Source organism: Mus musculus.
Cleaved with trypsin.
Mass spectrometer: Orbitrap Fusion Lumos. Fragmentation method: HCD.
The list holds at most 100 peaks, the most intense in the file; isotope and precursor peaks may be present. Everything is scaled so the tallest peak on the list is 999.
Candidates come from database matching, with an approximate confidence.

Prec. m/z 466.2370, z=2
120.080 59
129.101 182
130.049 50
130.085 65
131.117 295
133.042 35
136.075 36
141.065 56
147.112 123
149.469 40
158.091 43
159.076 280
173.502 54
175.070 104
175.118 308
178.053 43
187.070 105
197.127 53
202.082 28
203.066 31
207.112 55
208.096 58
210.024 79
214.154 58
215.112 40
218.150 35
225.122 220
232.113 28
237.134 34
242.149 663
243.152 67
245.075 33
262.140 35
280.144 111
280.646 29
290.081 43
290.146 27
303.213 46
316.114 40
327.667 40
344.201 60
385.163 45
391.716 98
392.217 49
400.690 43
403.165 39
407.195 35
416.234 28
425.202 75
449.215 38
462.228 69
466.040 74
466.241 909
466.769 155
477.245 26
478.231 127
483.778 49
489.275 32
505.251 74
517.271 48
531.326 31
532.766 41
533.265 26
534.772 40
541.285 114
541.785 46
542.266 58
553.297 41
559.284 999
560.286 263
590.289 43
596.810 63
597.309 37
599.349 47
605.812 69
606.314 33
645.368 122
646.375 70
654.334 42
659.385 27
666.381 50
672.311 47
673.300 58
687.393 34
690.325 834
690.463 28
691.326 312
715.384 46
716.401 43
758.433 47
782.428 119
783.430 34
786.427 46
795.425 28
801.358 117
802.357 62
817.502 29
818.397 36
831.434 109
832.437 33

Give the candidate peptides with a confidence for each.
1) LQMPTADR, probability 0.99

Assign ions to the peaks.
y1 175.118
y2 290.146
y4 462.228
y5 559.284
y5^2 280.144
y6 690.325
b2 242.149
y1-17 158.091
y5-17 542.266
y6-18 672.311
y6-17 673.300
y7-17 801.358
y7-18^2 400.690
b2-17 225.122
a2 214.154
internal AD-28 159.076
internal AD 187.070
b2+i 243.152
y5^2+i 280.646
y5+i 560.286
y6+i 691.326
y7-17+i 802.357
Probably co-isolated: DSQIC(+57.02)ELKYDK (3+), giving y1 147.112, b2 203.066, y2 262.140, y3 425.202, y4 553.297, y5 666.381, y6 795.425